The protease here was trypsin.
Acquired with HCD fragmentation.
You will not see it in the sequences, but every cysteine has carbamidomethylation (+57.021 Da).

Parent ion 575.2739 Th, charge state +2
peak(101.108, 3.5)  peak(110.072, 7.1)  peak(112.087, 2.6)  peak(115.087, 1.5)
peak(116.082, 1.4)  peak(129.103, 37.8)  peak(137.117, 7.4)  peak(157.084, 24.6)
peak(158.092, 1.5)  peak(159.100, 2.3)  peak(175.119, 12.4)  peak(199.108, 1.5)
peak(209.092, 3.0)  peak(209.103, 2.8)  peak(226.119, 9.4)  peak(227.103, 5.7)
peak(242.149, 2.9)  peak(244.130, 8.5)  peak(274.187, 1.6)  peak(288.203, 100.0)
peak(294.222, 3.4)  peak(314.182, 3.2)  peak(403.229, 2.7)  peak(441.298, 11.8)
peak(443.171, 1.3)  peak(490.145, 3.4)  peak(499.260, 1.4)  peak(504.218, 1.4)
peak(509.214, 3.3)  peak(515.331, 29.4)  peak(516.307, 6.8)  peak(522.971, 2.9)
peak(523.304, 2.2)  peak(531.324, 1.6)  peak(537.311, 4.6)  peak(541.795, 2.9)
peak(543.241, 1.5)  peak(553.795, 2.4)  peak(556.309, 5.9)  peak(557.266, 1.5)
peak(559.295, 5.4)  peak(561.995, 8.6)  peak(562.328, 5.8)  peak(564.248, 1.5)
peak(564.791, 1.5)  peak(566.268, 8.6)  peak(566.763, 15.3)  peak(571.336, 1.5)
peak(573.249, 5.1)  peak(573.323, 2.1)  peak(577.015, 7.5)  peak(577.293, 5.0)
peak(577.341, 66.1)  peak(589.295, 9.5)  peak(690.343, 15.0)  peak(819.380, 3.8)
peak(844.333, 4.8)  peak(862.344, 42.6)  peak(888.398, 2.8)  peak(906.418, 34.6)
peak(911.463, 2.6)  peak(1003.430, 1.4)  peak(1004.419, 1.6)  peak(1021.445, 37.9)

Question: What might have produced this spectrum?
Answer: KDSETGEN(+0.98)IR, 0.99

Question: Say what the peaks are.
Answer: 175.12 = y1 +R | 288.20 = y2 +I | 403.23 = y3 +N(+0.98) | 589.30 = y5 +GE | 690.34 = y6 +T | 819.38 = y7 +E | 906.42 = y8 +S | 1021.45 = y9 +D | 244.13 = b2 +KD | 862.34 = b8 | 158.09 = y1-NH3 | 1003.43 = y9-H2O | 1004.42 = y9-NH3 | 226.12 = b2-H2O | 227.10 = b2-NH3 | 543.24 = b5-H2O | 844.33 = b8-H2O | 101.11 = a1 | 566.27 = prec-H2O++ | 566.76 = prec-NH3++ | 112.09 = imm R-NH3

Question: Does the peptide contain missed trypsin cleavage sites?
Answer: 1 left uncut: after K1.

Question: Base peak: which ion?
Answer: The ion y2 accounts for m/z 288.203: the last 2 residues (IR), charge 1+.